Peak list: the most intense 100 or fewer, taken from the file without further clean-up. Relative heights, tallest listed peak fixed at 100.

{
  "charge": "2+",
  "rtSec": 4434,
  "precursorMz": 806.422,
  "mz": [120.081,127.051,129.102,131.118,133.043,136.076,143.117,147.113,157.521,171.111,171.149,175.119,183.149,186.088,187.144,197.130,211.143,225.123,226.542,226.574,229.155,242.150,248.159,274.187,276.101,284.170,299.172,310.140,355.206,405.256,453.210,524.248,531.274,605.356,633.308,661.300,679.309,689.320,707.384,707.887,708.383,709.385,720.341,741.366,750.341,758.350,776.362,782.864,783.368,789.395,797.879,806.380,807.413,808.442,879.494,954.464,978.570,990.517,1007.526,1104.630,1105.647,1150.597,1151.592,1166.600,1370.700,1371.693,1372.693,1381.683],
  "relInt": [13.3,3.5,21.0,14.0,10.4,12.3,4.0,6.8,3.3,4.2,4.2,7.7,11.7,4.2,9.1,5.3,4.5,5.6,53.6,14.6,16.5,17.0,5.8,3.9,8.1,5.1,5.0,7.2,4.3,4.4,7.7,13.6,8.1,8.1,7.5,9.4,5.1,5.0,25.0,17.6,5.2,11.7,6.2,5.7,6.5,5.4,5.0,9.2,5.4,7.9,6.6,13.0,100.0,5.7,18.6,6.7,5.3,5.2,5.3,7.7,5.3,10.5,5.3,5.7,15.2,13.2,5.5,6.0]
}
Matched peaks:
ion	m/z
y_1	147.113
y_7	709.385
y_8	808.442
y_9	879.494
y_10	978.570
y_12	1150.597
y_14	1370.700
b_2	242.150
b_3	299.172
y_1-H2O	129.102
y_15-NH3++	741.366
b_2-NH3	225.123
Imm-F	120.081
Imm-Y	136.076
y_12 13C	1151.592
y_14 13C	1371.693
y_14 13C2	1372.693
Assignment: LQGYGDVAVSSFGAIK
Assignment confidence: 99%
Elemental formula: C73H114N18O23
Monoisotopic mass: 1610.8304 Da
Intensity explained: 25%
Cleavages seen: 8 of 15
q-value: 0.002
Protein's organism: Fervidobacterium changbaicum
Order not shown by the fragments: L1-Q2, G5-D6, S10-I15

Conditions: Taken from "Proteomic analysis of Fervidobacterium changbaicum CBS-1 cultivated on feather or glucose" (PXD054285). The sample was obtained from Fervidobacterium changbaicum. Cleavage enzyme: trypsin. Data were collected on Orbitrap Exploris 480.